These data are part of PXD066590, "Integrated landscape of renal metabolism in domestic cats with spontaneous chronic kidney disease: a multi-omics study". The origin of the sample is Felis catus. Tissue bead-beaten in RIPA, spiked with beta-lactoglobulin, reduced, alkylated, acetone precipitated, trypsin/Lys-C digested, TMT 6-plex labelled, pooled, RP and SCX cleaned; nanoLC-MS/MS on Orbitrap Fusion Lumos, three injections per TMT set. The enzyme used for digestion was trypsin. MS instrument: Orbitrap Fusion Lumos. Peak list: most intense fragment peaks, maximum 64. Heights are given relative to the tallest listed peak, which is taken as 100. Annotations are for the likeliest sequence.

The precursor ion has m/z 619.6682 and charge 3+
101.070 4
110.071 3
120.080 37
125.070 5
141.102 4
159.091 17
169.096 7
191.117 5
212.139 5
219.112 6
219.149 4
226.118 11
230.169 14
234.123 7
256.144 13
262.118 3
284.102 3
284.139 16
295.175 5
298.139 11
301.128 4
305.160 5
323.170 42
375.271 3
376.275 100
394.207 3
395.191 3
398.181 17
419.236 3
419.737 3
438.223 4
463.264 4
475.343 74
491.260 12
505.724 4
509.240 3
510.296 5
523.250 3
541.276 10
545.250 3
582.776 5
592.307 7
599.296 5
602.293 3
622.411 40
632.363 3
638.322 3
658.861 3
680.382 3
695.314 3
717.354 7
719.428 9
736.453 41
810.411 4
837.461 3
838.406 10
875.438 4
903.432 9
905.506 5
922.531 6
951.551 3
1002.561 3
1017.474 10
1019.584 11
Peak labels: 376.275 = y1 +K[TMT6plex], 475.343 = y2 +V, 622.411 = y3 +F, 736.453 = y4 +N, 922.531 = y5 +W, 1019.584 = y6 +P, 510.296 = y6^2+, 658.861 = y9^2+ +PAE, 219.112 = b2 +FA, 541.276 = b5 +PPQ, 638.322 = b6 +P, 838.406 = b8 +AE, 719.428 = y4-17, 905.506 = y5-17, 1002.561 = y6-17, 191.117 = a2, 810.411 = a8, 141.102 = internal AP-28, 169.096 = internal AP, 226.118 = internal PQ, 234.123 = internal NF-28, 256.144 = internal PW-28, 262.118 = internal NF, 284.139 = internal PW, 298.139 = internal PAE, 301.128 = internal WN, 323.170 = internal PPQ, 394.207 = internal APPQ, 395.191 = internal PAEP, 398.181 = internal PWN, 491.260 = internal PPQPA, 523.250 = internal PQPAE, 545.250 = internal PWNF, 695.314 = internal PAEPWN, 101.070 = immonium Q, 120.080 = immonium F, 159.091 = immonium W, 230.169 = intact tag
Ranked matches: {"FAPPQPAEPWNFVK[TMT6plex]": "99%"}
Elemental formula: C88[13C]4H130N19[15N]O21 | Cleavages seen: 9 of 13 | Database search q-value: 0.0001 | Observed mass: 1855.983 Da | Order not shown by the fragments: F1-A2, P3-Q5, A7-E8